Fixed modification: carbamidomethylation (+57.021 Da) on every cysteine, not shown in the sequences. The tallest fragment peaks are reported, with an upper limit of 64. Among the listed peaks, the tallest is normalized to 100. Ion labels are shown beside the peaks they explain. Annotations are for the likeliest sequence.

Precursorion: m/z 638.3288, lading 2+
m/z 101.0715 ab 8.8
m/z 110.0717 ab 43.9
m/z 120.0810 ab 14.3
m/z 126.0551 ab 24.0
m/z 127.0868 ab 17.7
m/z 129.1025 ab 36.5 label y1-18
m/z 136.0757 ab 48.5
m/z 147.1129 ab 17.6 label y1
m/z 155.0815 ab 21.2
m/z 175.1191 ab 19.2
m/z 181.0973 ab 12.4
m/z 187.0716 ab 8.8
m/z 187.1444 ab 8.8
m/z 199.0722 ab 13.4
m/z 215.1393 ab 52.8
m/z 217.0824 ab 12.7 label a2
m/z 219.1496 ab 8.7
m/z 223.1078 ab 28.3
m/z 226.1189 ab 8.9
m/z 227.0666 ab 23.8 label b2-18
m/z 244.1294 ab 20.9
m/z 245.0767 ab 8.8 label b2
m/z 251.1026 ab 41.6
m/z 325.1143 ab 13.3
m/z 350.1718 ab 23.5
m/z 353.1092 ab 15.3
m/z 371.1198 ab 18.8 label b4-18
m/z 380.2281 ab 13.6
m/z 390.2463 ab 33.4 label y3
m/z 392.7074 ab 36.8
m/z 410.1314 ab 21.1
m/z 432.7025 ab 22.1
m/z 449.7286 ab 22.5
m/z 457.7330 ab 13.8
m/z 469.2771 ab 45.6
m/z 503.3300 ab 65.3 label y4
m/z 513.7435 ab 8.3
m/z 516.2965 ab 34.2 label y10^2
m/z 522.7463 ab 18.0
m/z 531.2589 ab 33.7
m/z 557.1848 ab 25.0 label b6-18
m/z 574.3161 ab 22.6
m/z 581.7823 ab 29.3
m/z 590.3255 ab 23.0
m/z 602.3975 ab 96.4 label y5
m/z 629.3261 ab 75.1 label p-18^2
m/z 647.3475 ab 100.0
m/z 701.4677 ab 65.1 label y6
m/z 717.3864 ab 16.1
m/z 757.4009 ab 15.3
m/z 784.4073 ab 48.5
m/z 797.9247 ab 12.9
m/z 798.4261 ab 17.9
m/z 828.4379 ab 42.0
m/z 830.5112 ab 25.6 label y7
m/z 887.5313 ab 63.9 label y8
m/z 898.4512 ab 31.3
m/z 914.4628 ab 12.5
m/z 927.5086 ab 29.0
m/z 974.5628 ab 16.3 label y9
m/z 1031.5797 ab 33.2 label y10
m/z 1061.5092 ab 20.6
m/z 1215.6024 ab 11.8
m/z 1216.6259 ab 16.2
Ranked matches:
  EDGSGEVVLSRK (prob. 0.90)
Modifications: none; Formula: C52H90N16O21; Precursor error: -2.8 ppm; Matched intensity: 36%; Neutral mass: 1274.643 Da; Order not shown by the fragments: E1-D2, S10-R11

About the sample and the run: The sample was prepared from Homo sapiens. Experimental condition: material: stimulated saliva; extract: LysC and trypsin digest; method: nano-LC C18 reversed phase, Q Exactive HF, top12 DDA HCD. The technique used to fragment the peptides was HCD.